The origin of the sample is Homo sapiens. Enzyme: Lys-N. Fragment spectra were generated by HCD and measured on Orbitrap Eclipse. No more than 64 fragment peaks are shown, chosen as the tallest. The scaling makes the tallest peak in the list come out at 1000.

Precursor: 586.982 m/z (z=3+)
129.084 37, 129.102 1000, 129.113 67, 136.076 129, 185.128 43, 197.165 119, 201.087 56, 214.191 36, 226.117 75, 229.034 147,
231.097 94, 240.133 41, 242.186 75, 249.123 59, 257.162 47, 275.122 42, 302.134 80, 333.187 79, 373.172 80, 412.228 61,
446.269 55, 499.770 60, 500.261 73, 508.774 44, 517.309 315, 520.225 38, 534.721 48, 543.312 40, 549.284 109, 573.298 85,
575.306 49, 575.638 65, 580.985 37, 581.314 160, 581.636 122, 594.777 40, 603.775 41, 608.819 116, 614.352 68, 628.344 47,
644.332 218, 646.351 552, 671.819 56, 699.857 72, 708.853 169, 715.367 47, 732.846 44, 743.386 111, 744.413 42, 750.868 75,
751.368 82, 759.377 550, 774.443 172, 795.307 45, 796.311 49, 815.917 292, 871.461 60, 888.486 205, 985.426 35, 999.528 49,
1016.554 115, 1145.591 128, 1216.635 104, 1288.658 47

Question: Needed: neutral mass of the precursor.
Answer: It comes to 1757.924 Da, via (m/z − 1.00728) × 3.

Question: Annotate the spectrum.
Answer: y3 +RSA (333.187), y4 +I (446.269), y5 +A (517.309), y6 +E (646.351), y7 +K (774.443), y8 +N (888.486), y9 +Q (1016.554), y9^2 (508.774), y10 +E (1145.591), y10^2 (573.298), y11 +A (1216.635), y11^2 (608.819), y12^2 +A (644.332), y13^2 +E (708.853), y14^2 +T (759.377), y15^2 +L (815.917), b2 +KL (242.186), b5 +TEA (543.312), b6 +A (614.352), b7 +E (743.386), b8 +Q (871.461), y6-H2O (628.344), y9-NH3 (999.528), y9-H2O^2 (499.770), y9-NH3^2 (500.261), y13-H2O^2 (699.857), y14-NH3^2 (750.868), a2 (214.191), prec-H2O^3 (580.985), prec-NH3^3 (581.314), AI internal (185.128), EA internal (201.087), TE internal (231.097), TEA internal (302.134), TEAA internal (373.172), imm R (129.113), y14-NH3^2 M+1 (751.368)

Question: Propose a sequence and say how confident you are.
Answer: KLTEAAEQNKEAIRSA
How sure: confident
Alternative assignments: none

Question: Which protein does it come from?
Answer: Neurofilament medium polypeptide (NEFM, P07197), residues 298 to 313.

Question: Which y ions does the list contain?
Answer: y3, y4, y5, y6, y7, y8, y9, y10, y11, y12, y13, y14 and y15.